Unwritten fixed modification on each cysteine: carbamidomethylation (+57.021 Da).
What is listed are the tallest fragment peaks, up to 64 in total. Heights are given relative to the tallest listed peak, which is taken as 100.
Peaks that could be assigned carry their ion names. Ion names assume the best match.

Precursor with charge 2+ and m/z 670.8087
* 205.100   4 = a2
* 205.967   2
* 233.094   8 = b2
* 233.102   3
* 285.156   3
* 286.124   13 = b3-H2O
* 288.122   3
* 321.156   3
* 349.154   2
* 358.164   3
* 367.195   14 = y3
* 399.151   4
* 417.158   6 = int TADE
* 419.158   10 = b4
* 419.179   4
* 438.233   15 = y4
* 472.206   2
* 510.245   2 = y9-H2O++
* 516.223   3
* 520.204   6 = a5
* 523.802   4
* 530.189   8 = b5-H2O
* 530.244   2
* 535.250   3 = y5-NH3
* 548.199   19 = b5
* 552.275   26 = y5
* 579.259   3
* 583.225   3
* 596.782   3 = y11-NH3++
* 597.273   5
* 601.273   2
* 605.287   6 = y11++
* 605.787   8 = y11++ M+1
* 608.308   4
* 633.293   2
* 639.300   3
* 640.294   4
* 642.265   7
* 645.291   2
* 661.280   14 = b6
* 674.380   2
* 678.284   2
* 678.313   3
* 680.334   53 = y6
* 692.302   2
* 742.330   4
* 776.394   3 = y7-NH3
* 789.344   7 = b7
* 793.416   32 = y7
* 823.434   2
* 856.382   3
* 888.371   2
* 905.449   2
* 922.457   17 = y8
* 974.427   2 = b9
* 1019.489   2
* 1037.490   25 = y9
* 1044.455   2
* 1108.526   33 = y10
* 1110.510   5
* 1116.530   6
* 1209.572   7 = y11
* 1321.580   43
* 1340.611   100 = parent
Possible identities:
#1 MTADEIQNAYGK (prob. 0.99)
Mods: none; Molecular formula: C56H89N15O21S; Theoretical neutral mass: 1339.6078 Da; Mass error: -3.7 ppm; Intensity explained: 74%; Bond coverage: 9 of 11; Order not fixed by the main ion series: Y10-K12

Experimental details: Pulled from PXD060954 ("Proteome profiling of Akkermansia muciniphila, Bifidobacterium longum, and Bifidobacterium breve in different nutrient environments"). Sample source (organism): Akkermansia muciniphila ATCC BAA-835. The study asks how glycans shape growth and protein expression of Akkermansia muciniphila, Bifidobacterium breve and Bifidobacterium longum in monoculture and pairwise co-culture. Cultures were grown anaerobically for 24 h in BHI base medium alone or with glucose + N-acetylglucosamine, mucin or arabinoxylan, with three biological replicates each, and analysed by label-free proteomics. Sample conditions: strain: ATCC BAA-835; treatment: monoculture; medium: BHI base medium; material: cell pellet; time: 24 h. Digest: trypsin. Measurements were performed with timsTOF Pro as the instrument.